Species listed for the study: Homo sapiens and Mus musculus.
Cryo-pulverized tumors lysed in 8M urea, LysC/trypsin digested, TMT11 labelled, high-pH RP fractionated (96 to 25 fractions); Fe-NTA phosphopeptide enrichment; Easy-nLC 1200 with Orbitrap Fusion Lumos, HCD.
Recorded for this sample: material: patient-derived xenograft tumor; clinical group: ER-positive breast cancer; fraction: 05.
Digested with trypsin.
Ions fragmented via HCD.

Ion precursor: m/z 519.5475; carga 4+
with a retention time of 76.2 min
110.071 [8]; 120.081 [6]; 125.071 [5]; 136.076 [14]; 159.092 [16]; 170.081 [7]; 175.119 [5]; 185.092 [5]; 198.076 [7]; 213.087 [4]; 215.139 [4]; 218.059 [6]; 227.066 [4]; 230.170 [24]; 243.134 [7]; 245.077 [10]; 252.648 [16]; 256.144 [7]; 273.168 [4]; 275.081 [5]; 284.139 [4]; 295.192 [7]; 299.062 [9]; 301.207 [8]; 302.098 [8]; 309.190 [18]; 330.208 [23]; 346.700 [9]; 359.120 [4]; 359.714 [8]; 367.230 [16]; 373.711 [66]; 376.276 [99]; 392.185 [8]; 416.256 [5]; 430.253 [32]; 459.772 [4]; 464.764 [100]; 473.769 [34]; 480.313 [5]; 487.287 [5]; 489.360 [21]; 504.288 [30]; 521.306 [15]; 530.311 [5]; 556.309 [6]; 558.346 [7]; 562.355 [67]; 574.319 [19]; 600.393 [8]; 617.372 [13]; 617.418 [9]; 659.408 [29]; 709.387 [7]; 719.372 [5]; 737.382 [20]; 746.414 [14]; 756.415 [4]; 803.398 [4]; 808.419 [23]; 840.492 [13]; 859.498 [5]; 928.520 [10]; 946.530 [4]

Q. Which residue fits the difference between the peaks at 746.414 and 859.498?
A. The residue matching the gap of 113.084 is leucine or isoleucine (L/I), residue mass 113.084.

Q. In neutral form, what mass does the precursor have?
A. With 1.00728 as the proton mass, (m/z − 1.00728) × 4 = 2074.161 Da.

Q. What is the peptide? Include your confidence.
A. [TMT6plex]-HHLELSLLEDPWK[TMT6plex]
Probability: 99%
Could also be: nothing close

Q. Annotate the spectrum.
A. 110.07 H immonium | 159.09 W immonium | 185.09 DP-CO internal | 213.09 DP internal | 215.14 LE-CO internal | 227.07 ED-H2O internal | 230.17 cleaved tag | 243.13 LE internal | 245.08 ED internal | 252.65 b2++ | 256.14 PW-CO internal | 273.17 y2-NH3++ | 284.14 PW internal | 309.19 b3++ | 330.21 y3++ | 367.23 b1+ | 373.71 b4++ | 376.28 y1+ | 430.25 b5++ | 464.76 b6-H2O++ | 473.77 b6++ | 504.29 b2+ | 521.31 b7-H2O++ | 530.31 b7++ | 562.36 y2+ | 617.37 b3+ | 659.41 y3+ | 746.41 b4+ | 859.50 b5+ | 928.52 b6-H2O+ | 946.53 b6+

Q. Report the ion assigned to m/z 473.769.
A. For m/z 473.769, the assignment is b6++: the first 6 residues (HHLELS), charge 2+.

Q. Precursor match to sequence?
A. The computed m/z is 519.5477; the error is therefore -0.4 ppm.